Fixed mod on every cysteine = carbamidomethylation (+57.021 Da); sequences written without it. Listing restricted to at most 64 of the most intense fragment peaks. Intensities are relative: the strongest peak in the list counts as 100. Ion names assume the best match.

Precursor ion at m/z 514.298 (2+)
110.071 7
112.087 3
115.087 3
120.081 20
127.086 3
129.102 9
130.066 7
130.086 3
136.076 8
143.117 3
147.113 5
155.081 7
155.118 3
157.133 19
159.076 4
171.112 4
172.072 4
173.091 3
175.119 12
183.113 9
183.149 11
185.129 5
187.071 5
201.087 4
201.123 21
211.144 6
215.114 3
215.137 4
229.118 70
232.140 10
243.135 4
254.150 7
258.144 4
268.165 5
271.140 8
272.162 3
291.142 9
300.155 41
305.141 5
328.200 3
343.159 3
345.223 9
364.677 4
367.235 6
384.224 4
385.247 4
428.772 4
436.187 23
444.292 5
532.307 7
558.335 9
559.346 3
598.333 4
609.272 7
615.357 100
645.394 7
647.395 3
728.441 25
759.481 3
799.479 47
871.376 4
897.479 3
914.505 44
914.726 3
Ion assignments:
mz,ion
175.119,y1
232.140,y2
345.223,y3
444.292,y4
558.335,y5
615.357,y6
728.441,y7
799.479,y8
914.505,y9
229.118,b2
300.155,b3
215.114,y2-NH3
328.200,y3-NH3
598.333,y6-NH3
897.479,y9-NH3
201.123,a2
272.162,a3
143.117,int IG-CO
157.133,int AI-CO
159.076,int DA-CO
171.112,int IG
172.072,int GN
185.129,int AI
187.071,int DA
271.140,int GNV
384.224,int IGNV
112.087,imm(R-NH3)
Putative peptide: IDAIGNVIGR
Conf.: high
Could also be: none in contention
Matched intensity: 67%; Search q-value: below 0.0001; Taxon: Cupriavidus metallidurans; Measured neutral mass: 1026.581 Da; Order not shown by the fragments: none

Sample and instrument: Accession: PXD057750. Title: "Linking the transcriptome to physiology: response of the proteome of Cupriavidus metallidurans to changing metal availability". The sample analysed here came from Cupriavidus metallidurans CH34. Conditions of this sample: medium: Tris-buffered mineral salt medium with sodium gluconate. Digestion was done with trypsin. Data were collected with HCD fragmentation on Orbitrap Exploris 480.